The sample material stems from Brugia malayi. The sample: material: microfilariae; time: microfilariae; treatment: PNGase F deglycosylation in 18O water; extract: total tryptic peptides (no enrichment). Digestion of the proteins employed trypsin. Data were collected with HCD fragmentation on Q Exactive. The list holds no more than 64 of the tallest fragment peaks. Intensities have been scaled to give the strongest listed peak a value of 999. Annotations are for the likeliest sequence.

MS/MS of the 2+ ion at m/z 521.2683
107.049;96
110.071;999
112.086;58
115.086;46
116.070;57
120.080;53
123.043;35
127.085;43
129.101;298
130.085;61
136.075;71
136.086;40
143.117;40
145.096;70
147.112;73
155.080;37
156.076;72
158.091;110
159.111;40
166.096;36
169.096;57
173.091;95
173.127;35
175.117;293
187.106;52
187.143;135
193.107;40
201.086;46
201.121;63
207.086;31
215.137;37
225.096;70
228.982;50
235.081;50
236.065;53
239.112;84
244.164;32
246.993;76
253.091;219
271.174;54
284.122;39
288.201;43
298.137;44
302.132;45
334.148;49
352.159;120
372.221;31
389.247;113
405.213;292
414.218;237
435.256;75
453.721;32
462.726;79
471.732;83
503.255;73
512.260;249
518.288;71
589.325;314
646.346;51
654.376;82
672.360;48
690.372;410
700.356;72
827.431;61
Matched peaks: 110.071 imm(H); 690.372 y6; 589.325 y5; 175.117 y1; 405.213 y7-H2O 2+; 512.260 p-H2O 2+; 414.218 y7 2+; 253.091 int. DH; 187.143 int. TI-CO; 352.159 b3; 389.247 y3; 158.091 y1-NH3; 173.091 int. TA; 239.112 int. HT; 471.732 y8 2+; 462.726 y8-H2O 2+; 518.288 y4; 145.096 int. TA-CO; 225.096 int. DH-CO; 827.431 y7; 112.086 imm(R-NH3); 271.174 y2-NH3; 187.106 a2; 334.148 b3-H2O; 672.360 y6-H2O; 201.086 int. AE; 302.132 int. TAE; 288.201 y2; 284.122 int. TAE-H2O; 215.137 int. TI; 155.080 int. TA-H2O; 372.221 y3-NH3
Call: VDHTAETIR
Certainty: 0.99
Not ruled out: none found
Mods: none
Molecular formula: C43H72N14O16
Monoisotopic mass: 1040.5251 Da
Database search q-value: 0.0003
Protein match: Cytosol aminopeptidase domain-containing protein (Bma-lap-2, A0A4E9FSX9)
Residues: 390-398
Order not fixed by the main ion series: none